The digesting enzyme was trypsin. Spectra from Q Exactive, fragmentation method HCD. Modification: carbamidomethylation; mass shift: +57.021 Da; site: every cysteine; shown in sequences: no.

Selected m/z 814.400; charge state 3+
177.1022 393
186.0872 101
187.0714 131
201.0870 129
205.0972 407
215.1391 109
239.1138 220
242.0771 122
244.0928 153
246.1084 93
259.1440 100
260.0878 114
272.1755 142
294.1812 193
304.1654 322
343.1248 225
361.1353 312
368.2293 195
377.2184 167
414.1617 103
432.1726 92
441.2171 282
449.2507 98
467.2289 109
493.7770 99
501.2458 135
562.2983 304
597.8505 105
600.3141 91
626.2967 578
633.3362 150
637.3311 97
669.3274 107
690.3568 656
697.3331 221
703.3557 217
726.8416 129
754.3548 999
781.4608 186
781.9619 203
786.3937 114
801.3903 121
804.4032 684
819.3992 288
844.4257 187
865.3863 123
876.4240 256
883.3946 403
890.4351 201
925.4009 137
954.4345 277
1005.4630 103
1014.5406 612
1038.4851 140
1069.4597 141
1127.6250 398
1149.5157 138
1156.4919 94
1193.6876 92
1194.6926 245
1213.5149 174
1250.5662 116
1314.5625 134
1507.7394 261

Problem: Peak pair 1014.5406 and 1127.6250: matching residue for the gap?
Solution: That is a gap of 113.0844, so it matches leucine or isoleucine (L/I) (residue mass 113.0841).

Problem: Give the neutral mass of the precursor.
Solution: It is 2440.178 Da, since (m/z − 1.00728) × 3 gives that value.

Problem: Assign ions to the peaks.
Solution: 294.1812 y2 +FK, 441.2171 y3 +M[Oxidation], 626.2967 y5 +GQ, 697.3331 y6 +A, 754.3548 y7 +G, 883.3946 y8 +E, 954.4345 y9 +A, 1069.4597 y10 +D, 1156.4919 y11 +S, 1213.5149 y12 +G, 1314.5625 y13 +T, 819.3992 y16++ +PII, 205.0972 b2 +GF, 304.1654 b3 +V, 467.2289 b4 +Y, 703.3557 b6 +VH, 804.4032 b7 +T, 1014.5406 b9 +PI, 1127.6250 b10 +I, 844.4257 b16++, 377.2184 y3-CH4SO, 562.2983 y5-CH4SO, 633.3362 y6-CH4SO, 690.3568 y7-CH4SO, 865.3863 y8-H2O, 890.4351 y9-CH4SO, 1005.4630 y10-CH4SO, 1149.5157 y12-CH4SO, 1250.5662 y13-CH4SO, 786.3937 b7-H2O, 177.1022 a2, 186.0872 int. GQ, 187.0714 int. DA, 201.0870 int. AE, 215.1391 int. IT, 239.1138 int. HT, 242.0771 int. GSD-H2O, 246.1084 int. TGS, 260.0878 int. GSD, 361.1353 int. TGSD, 449.2507 int. HTPI, 501.2458 int. YVHT

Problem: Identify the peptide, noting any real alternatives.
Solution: {"GFVYVHTPIITGSDAEGAGQM[Oxidation]FK": "confident, 99%"}

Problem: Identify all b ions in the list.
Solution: b2, b3, b4, b6, b7, b9, b10 and b16.

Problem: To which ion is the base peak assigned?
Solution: It is y7 at m/z 754.3548: the last 7 residues (GAGQMFK), charge 1+.